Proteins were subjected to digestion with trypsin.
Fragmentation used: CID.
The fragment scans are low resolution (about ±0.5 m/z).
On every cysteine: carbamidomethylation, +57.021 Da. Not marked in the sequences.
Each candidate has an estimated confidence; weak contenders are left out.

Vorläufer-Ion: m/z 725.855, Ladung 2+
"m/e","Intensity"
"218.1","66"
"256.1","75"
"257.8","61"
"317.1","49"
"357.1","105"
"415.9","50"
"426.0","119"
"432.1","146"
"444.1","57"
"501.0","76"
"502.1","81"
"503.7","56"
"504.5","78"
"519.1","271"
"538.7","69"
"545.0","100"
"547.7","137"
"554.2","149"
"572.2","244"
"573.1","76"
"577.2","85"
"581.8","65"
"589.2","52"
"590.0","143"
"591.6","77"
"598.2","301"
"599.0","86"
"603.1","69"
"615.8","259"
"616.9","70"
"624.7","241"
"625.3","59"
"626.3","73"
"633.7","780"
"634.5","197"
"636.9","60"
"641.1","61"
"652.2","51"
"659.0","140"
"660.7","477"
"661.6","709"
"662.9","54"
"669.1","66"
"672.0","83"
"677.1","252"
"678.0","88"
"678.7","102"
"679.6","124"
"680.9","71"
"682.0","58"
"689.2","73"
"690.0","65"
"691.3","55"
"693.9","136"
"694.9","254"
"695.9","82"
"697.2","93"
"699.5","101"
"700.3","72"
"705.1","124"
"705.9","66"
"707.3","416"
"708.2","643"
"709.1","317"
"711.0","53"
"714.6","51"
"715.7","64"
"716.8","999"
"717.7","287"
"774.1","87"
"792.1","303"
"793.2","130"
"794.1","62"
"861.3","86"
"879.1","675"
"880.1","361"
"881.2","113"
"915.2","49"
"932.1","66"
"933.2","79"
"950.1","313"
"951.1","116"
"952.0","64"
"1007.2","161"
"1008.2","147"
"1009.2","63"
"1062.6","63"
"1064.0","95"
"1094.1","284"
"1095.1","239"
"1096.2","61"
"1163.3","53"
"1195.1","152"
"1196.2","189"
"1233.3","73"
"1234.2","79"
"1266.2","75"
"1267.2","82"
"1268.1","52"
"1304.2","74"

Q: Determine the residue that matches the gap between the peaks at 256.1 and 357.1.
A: Spacing 101.0 -> threonine (T), residue mass 101.0.

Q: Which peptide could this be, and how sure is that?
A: AIATSQSDSASDVAK, high

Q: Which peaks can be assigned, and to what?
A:
precursor-18^2+: 716.8
y13^2+: 633.7
y9: 879.1
y9 13C: 880.1
y8: 792.1
y12^2+: 598.2
y11: 1094.1
y5: 519.1
y7: 677.1
b6: 572.2
y11 13C: 1095.1
y10: 1007.2
y12: 1195.1
b6-18: 554.2
y4: 432.1
y6: 590.0
b7: 659.0
y11^2+: 547.7
y8 13C: 793.2
b5-18: 426.0
b4: 357.1
y7 13C: 678.0
b8: 774.1
b9: 861.3
y5-17: 502.1
y5-18: 501.0
b3: 256.1
y13: 1266.2
b14: 1304.2
b13: 1233.3
b10: 932.1
b7-18: 641.1
b5: 444.1
a5: 415.9
y3: 317.1
b10-17: 915.2